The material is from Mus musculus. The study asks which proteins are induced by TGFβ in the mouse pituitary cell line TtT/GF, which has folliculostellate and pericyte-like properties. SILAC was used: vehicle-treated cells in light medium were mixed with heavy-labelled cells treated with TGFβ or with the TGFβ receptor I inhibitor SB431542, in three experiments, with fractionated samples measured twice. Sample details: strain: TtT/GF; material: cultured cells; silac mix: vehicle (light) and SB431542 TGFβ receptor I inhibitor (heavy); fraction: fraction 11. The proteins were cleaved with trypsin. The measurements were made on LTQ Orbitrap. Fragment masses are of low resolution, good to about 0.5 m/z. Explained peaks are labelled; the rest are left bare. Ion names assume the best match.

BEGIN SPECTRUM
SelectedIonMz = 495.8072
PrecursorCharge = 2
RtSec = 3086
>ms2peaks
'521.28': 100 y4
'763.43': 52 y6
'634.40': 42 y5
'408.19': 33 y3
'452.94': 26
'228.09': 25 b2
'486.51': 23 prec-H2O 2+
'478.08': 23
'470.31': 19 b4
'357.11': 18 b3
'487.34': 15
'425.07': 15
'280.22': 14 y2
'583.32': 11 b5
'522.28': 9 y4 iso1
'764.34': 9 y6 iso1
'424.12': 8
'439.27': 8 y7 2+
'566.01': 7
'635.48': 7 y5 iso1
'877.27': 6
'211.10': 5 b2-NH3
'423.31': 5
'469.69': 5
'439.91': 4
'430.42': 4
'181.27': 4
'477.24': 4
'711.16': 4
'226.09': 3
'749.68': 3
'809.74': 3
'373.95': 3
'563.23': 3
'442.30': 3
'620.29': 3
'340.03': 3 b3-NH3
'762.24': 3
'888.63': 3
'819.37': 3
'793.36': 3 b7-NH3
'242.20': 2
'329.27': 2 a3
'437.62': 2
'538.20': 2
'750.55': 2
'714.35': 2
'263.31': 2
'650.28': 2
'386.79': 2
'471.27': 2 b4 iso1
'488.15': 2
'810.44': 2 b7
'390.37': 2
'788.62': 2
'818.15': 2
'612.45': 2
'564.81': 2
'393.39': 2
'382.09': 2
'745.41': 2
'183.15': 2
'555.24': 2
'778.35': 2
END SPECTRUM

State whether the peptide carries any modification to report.
Yes. Modification list: a heavy SILAC label on R8.

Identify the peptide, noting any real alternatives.
LNEILQVR(+6)
Assignment confidence: almost certain, 99%

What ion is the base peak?
m/z 521.28 represents y4, namely the last 4 residues (LQVR), charge 1+.

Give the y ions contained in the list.
y2, y3, y4, y5, y6 and y7.

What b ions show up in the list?
b2, b3, b4, b5 and b7.